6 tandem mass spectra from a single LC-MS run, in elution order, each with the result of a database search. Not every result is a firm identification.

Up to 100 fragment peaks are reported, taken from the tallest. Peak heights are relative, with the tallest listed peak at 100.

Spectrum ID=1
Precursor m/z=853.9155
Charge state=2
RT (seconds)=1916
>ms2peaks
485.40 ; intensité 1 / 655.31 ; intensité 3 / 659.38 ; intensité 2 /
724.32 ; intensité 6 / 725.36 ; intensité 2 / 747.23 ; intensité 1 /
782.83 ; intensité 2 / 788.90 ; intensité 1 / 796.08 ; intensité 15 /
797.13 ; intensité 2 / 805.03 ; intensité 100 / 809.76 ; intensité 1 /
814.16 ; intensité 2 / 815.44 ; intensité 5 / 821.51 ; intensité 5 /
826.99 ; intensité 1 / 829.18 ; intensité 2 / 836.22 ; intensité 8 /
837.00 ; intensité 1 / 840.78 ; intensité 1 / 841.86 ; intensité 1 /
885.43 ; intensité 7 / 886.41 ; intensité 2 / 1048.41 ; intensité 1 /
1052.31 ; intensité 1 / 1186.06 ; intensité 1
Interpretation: RVTNAIS[+79.9663]PESSPGVGR
Estimated probability: 0.90
Runners-up: none
Chemical formula: C67H116N23O27P | Share of listed intensity explained: 72% | Protein's organism: Mus musculus | Neutral mass: 1705.816 Da
Peaks accounted for:
655.31: b6+
724.32: b7-H3PO4+
725.36: b7-H3PO4+ 13C
805.03: parent-H3PO4++
821.51: b8-H3PO4+
885.43: y9+
886.41: y9+ 13C

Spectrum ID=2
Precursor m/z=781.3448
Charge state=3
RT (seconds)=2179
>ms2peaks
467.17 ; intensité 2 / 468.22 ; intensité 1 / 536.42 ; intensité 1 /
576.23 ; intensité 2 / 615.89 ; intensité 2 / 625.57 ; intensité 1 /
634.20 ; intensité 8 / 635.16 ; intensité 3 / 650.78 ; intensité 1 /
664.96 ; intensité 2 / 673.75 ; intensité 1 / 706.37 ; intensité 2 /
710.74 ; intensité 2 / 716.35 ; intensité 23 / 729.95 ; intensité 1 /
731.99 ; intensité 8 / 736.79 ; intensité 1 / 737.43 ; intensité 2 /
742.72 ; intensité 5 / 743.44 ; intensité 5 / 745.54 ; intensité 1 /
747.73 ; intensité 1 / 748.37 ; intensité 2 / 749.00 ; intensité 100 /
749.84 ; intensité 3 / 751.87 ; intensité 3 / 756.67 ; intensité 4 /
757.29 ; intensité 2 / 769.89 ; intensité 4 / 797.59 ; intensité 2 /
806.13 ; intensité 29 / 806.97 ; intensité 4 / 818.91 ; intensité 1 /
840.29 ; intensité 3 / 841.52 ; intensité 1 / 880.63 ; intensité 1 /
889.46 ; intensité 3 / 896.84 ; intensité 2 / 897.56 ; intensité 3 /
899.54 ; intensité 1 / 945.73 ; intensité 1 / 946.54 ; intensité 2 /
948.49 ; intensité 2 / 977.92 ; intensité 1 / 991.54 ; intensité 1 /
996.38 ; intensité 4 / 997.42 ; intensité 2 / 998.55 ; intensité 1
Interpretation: RQS[+79.9663]IS[+79.9663]PPYKEPSAYQSSTR
Estimated probability: 0.99
Runners-up: none
Chemical formula: C94H150N28O38P2 | Share of listed intensity explained: 61% | Protein's organism: Mus musculus | Neutral mass: 2341.013 Da
Peaks accounted for:
634.20: b5-H3PO4+
635.16: b5-H3PO4+ 13C
731.99: b5+
749.00: parent-H3PO4+++
806.13: y14++
889.46: y15++
996.38: y9+
997.42: y9+ 13C

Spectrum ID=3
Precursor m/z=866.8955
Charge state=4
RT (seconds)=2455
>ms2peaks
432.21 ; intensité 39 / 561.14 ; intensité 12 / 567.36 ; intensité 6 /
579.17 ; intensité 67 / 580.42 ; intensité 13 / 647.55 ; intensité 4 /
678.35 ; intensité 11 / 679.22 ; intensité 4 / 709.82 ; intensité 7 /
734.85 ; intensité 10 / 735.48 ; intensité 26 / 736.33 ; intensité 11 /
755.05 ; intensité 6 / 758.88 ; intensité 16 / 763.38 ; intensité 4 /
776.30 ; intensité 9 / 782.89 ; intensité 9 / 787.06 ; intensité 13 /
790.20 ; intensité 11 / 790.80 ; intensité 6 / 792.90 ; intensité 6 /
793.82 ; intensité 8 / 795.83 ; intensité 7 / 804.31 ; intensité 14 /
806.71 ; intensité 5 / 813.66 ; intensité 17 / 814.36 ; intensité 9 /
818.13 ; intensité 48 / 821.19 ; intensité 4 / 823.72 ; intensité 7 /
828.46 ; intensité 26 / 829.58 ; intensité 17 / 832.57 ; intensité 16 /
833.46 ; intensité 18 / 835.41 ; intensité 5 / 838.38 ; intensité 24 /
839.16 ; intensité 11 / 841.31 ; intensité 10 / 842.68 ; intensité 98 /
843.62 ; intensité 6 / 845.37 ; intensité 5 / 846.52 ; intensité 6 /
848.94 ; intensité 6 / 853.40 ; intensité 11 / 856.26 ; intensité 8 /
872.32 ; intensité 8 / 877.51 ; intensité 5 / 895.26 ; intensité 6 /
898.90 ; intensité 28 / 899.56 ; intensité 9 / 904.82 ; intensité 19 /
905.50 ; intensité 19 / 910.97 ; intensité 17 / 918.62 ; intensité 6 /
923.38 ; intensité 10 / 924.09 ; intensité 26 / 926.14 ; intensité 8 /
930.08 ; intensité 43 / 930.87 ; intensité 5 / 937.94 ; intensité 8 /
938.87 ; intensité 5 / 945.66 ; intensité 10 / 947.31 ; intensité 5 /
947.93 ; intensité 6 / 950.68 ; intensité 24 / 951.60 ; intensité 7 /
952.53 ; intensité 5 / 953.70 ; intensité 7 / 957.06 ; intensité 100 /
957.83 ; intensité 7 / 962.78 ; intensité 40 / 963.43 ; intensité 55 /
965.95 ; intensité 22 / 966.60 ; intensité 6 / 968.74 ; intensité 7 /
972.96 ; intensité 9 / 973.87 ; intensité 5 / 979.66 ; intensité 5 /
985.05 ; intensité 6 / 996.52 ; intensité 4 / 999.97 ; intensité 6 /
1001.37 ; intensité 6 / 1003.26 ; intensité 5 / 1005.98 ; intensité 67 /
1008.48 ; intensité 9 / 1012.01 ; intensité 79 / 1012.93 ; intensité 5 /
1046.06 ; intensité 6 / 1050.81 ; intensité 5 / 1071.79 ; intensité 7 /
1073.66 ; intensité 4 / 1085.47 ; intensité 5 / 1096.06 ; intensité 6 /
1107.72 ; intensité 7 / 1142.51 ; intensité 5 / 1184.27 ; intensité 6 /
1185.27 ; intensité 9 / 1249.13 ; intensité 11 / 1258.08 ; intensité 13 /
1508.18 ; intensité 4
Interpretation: ESILHSS[+79.9663]PS[+79.9663]AAPKRTPEPPGSVESQGVFPC[+57.0215]R
Estimated probability: 0.30
Runners-up: ESILHSS[+79.9663]PSAAPKRT[+79.9663]PEPPGSVESQGVFPC[+57.0215]R (0.20); ESILHS[+79.9663]SPS[+79.9663]AAPKRTPEPPGSVESQGVFPC[+57.0215]R (0.10); ESILHS[+79.9663]SPSAAPKRT[+79.9663]PEPPGSVESQGVFPC[+57.0215]R (0.10)
Same sequence; the site is what is uncertain.
Neutral mass: 3463.553 Da
Peaks accounted for (first sequence):
432.21: y3+
579.17: y4+
678.35: y5+
679.22: y5+ 13C
735.48: y6+
758.88: y14++
823.72: y15++
833.46: b8-H3PO4+
842.68: parent-H3PO4++++
926.14: b17-H3PO4++
930.08: b26+++ or y26-H3PO4+++
950.68: y8+
951.60: y8+ 13C
962.78: y26+++ or b27+++
965.95: b17-H2O++
1008.48: y27+++
1012.01: b28+++
1142.51: b11-H3PO4+
1184.27: y22++
1249.13: b23-H2O++
1258.08: b23++

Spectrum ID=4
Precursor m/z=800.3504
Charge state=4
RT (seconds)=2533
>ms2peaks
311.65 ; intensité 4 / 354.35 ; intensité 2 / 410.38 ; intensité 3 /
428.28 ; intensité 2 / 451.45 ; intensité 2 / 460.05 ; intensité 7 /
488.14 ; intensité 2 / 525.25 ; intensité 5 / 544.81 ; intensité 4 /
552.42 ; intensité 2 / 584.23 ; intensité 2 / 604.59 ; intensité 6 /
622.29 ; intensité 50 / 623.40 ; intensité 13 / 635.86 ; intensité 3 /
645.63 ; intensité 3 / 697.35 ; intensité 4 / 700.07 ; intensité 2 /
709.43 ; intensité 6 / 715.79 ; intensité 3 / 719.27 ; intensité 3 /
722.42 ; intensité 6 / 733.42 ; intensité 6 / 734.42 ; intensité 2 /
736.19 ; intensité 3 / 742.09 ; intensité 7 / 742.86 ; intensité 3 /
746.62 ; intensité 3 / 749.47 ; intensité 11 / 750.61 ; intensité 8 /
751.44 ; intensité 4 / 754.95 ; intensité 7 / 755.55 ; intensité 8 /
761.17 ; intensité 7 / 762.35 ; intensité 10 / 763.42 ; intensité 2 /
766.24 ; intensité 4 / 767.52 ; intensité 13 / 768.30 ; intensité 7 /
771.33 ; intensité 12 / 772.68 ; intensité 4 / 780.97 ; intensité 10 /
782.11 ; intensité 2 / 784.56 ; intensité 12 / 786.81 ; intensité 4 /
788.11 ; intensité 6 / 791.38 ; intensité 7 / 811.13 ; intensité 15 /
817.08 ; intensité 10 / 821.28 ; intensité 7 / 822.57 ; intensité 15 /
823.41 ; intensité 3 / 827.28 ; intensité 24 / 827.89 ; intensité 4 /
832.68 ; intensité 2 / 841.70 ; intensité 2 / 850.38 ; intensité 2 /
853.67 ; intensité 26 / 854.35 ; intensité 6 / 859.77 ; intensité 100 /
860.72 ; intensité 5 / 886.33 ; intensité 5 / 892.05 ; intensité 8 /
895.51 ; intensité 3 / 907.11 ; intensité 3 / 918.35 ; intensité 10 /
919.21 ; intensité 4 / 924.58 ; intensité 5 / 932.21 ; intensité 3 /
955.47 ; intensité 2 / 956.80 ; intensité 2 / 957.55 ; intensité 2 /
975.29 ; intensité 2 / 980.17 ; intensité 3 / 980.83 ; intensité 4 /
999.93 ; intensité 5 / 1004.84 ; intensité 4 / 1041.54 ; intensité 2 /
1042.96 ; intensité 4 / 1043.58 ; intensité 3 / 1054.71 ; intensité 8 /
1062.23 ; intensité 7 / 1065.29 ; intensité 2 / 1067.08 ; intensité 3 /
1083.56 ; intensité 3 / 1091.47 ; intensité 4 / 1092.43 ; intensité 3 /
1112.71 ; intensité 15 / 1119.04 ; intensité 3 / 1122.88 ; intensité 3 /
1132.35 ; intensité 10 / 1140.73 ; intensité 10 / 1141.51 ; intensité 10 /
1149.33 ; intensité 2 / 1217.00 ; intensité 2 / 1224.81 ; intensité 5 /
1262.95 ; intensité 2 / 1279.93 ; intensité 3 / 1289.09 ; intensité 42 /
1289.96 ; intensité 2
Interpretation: MGRFPVREDLS[+79.9663]DVT[+79.9663]DEDTGPAQPPPPSK
Estimated probability: 0.95
Runners-up: none
Chemical formula: C130H206N36O52P2S | Share of listed intensity explained: 43% | Protein's organism: Mus musculus | Neutral mass: 3197.372 Da
Peaks accounted for:
428.28: y4+
525.25: y5+
622.29: y6+
623.40: y6+ 13C
635.86: b11-H3PO4++
784.56: b21-H3PO4+++
817.08: b21+++
827.28: b7-NH3+ or b22-H3PO4+++
859.77: b22+++ or b23-H3PO4+++
892.05: b23+++ or b24-H3PO4+++
918.35: y9+
919.21: y9+ 13C
1112.71: b18++
1132.35: b19-NH3++ or b19-H2O++
1140.73: b20-H3PO4++ or b19++
1289.09: b22++

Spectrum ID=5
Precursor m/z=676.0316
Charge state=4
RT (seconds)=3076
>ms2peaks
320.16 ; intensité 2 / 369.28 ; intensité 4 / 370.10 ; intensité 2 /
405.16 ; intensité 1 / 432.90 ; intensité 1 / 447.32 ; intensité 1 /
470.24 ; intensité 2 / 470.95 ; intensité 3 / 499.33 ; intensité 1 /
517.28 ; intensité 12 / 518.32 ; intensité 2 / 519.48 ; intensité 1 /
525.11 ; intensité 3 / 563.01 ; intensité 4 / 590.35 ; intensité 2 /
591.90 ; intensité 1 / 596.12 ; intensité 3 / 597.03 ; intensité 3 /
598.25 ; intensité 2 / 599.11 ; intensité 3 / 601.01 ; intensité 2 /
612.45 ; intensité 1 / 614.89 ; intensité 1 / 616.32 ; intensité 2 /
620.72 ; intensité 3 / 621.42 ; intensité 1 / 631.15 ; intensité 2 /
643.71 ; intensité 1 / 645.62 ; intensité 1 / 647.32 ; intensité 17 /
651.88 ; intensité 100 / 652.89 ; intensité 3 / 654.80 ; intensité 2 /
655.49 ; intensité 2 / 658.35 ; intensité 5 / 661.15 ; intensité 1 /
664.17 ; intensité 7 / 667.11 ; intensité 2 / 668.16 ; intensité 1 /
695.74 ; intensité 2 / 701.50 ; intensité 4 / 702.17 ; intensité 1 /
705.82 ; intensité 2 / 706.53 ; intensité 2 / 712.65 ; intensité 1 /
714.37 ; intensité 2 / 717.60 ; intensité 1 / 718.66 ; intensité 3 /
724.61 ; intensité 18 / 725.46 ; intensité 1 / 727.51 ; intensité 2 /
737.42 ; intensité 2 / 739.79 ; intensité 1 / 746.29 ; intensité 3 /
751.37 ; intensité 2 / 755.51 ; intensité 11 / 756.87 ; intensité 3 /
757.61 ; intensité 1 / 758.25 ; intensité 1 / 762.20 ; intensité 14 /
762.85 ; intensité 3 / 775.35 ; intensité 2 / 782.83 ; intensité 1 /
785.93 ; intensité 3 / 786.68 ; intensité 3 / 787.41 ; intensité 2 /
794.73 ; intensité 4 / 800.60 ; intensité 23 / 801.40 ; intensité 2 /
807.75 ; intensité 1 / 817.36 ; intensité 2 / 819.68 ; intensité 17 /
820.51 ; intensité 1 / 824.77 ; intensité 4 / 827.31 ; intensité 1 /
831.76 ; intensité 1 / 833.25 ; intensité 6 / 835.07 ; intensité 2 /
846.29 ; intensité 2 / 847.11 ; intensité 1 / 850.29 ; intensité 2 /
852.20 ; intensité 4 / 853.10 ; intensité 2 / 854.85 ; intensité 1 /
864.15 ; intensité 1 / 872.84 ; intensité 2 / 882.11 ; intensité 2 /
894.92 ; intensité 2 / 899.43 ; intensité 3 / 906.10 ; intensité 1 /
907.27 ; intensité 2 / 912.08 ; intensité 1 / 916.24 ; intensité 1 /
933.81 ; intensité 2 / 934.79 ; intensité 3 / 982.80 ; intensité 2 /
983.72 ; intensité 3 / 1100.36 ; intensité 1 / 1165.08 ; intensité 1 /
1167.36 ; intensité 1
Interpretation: FGDISEGEVDHS[+79.9663]FFDSDFEDAKK
Estimated probability: 0.70
Runners-up: FGDIS[+79.9663]EGEVDHSFFDSDFEDAKK (0.25)
Same sequence; the site is what is uncertain.
Protein's organism: Mus musculus | Neutral mass: 2700.097 Da
Peaks accounted for (first sequence):
320.16: b3+
369.28: y6++
651.88: parent-H3PO4++++
724.61: y19-H3PO4+++
762.20: y20-H3PO4+++
775.35: b14-H3PO4++
800.60: y21-H3PO4+++
817.36: b8-H2O+
819.68: y22-H3PO4+++ or b22-H3PO4+++
982.80: b17++

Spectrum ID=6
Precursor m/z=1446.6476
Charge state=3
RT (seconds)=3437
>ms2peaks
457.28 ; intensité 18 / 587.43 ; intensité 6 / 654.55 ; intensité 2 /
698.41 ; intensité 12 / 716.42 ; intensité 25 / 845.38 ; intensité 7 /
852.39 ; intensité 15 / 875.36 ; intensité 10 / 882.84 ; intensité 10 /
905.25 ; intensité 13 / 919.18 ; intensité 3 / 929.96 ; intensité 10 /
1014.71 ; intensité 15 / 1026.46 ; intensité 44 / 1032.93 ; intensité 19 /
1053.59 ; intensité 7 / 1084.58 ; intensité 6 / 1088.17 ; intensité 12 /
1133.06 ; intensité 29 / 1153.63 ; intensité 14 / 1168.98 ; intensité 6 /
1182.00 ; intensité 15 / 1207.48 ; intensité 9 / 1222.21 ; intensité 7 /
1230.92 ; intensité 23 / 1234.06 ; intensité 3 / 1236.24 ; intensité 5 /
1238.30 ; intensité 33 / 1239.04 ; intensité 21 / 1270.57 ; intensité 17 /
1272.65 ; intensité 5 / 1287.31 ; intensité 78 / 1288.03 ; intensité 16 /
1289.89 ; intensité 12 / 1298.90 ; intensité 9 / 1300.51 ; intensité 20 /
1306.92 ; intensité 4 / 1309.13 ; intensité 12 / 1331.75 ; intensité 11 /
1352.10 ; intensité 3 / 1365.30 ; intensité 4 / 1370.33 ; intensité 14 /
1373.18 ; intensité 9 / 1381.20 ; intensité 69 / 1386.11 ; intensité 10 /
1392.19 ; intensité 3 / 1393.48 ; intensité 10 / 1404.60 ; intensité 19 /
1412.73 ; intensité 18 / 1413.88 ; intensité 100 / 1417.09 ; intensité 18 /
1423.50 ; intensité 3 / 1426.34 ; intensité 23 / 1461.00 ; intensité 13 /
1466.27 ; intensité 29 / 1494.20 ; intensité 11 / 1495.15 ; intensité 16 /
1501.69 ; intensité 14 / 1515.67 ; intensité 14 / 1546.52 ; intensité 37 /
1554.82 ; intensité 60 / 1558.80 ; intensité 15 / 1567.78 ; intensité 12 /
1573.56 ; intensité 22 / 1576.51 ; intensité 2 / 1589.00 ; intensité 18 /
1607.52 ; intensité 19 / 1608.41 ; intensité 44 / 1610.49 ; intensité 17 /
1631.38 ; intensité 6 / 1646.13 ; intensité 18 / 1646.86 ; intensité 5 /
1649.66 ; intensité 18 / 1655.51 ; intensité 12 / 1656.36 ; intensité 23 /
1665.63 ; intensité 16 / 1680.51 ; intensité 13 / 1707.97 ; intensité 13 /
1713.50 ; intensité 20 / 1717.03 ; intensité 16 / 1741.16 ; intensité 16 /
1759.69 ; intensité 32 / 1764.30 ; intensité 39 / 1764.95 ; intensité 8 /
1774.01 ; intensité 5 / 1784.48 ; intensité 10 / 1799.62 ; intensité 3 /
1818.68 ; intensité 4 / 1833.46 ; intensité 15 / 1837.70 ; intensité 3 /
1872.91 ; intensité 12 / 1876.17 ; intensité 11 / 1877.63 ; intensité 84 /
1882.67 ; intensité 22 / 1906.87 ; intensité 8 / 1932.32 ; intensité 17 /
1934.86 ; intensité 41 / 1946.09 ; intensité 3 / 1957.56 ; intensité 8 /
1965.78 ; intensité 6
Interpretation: AFQKVPELLGPEDQLVLGPDQPEDEVGES[+79.9663]S[+79.9663]EEEPVESR
Estimated probability: 0.98
Runners-up: none
Chemical formula: C180H283N45O75P2 | Share of listed intensity explained: 38% | Protein's organism: Mus musculus | Neutral mass: 4336.921 Da
Peaks accounted for:
587.43: y5+
654.55: y10++
716.42: y6+
845.38: y7+
882.84: b16++
919.18: y15++
1026.46: b9+
1153.63: y19++ or y20-H3PO4++
1182.00: y21-H3PO4++
1230.92: y21++
1238.30: y22-H3PO4++
1287.31: y22++
1373.18: b25++
1393.48: y24++
1413.88: parent-H3PO4+++
1466.27: y26-H3PO4++
1494.20: y12+
1576.51: y13-NH3+
1607.52: y29-H3PO4++
1665.63: b15+
1713.50: y30++
1764.95: b16+
1837.70: y15+
1876.17: b33++ or b34-H3PO4++
1877.63: b17+
1882.67: y33++
1932.32: y34++
1934.86: b18+

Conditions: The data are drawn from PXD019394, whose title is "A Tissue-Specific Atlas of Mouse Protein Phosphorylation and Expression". The sample analysed here came from Mus musculus. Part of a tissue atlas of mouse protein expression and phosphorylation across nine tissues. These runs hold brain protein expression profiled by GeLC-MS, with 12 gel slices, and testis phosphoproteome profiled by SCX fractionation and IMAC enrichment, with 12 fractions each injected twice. Sample conditions: run type: fraction series; material: testis; extract: phosphopeptides, SCX-IMAC enrichment; fraction: 10. The peptides result from digestion with trypsin. Fragment spectra were generated by CID and measured on LTQ Orbitrap. Fragments were measured at unit resolution, so match them within 0.5 m/z.